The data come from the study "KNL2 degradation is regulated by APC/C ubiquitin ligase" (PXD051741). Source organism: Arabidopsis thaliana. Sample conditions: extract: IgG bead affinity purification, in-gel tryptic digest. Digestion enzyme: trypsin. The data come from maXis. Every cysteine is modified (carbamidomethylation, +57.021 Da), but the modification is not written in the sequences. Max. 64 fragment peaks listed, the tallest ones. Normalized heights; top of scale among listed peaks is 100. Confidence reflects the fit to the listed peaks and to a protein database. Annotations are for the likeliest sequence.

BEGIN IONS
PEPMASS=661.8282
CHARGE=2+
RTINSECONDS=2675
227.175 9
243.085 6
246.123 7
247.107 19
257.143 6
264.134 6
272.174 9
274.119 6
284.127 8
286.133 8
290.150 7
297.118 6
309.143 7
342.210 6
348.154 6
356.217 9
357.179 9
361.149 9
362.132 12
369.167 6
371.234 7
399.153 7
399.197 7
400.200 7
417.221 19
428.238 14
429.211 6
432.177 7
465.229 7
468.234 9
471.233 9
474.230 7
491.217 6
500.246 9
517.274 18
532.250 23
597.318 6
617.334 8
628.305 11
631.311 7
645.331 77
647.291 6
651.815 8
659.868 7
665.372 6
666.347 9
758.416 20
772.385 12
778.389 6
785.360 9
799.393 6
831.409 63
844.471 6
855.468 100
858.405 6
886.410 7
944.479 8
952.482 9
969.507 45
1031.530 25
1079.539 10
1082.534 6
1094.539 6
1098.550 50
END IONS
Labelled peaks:
m/z 417.221: y3+
m/z 532.250: y4+
m/z 645.331: y5+
m/z 831.409: y6+
m/z 944.479: y7+
m/z 1031.530: y8+
m/z 400.200: y3-NH3+
m/z 628.305: y5-NH3+
m/z 274.119: b2-H2O+
m/z 361.149: b3-H2O+
m/z 362.132: b3-NH3+
m/z 474.230: b4-H2O+
m/z 264.134: a2+
Peptide: QYSLWLDNQR [0.99]
Modifications: none; Intensity explained: 32%; Precursor neutral mass: 1321.642 Da; Residues the ladder does not order: Q1-Y2, N8-R10